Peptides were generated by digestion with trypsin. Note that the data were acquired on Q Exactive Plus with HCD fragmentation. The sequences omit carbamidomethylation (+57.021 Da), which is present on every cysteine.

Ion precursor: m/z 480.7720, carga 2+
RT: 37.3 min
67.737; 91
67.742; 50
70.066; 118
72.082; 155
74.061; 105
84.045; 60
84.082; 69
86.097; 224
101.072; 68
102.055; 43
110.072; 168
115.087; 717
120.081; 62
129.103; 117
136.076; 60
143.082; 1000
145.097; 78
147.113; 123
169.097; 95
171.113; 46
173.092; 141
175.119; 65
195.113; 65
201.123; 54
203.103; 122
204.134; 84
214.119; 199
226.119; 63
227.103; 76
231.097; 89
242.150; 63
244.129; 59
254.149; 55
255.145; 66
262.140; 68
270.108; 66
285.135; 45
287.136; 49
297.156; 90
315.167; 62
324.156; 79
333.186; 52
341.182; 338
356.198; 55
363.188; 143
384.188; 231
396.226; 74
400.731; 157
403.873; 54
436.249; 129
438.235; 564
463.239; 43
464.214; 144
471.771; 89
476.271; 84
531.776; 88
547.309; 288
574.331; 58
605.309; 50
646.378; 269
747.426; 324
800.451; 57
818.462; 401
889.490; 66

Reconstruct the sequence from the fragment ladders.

The precursor, m/z 480.7720 with charge state 2+, has neutral mass 959.529 Da.

y series from the C-terminal end, starting value H2O + H+ (19.018):
y1 147.113: +128.095 = K
y2 262.140: +115.027 = D
y3 363.188: +101.048 = T
y4 476.271: +113.083 = L/I
y5 547.309: +71.038 = A
y6 646.378: +99.069 = V
y7 747.426: +101.048 = T
y8 818.462: +71.036 = A
MH+ minus the last y ion: 142.07 = a gap consistent with A + A

From the N-terminus, the b series, with one proton (1.007) as its origin:
b2 143.082: +142.075 = a gap consistent with A + A
b3 214.119: +71.037 = A
b4 315.167: +101.048 = T

Together the steps give <gap 142.075>ATVALTDK, with each open stretch written as its mass. Mass does not tell L from I, so L stands for either.

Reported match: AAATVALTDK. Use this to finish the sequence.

Gap 142.075 -> AA (142.074)
The peptide's calculated mass is 959.529 Da.

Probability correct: 0.99
Fragment annotation:
b2+ 143.082
a2+ 115.087
y8+ 818.462
y7+ 747.426
y5+ 547.309
y6+ 646.378
imm L/I 86.097
b3+ 214.119
y8-H2O++ 400.731
imm V 72.082
y3+ 363.188
int AT 173.092
y9-H2O++ 436.249
y1+ 147.113
y1-H2O+ 129.103
imm T 74.061
b4-H2O+ 297.156
p-H2O++ 471.771
y4+ 476.271
int AT-CO 145.097
b5-H2O+ 396.226
imm K-NH3 84.082
y2+ 262.140
b4+ 315.167
y2-H2O+ 244.129
y8-H2O+ 800.451
int TV 201.123
int VA 171.113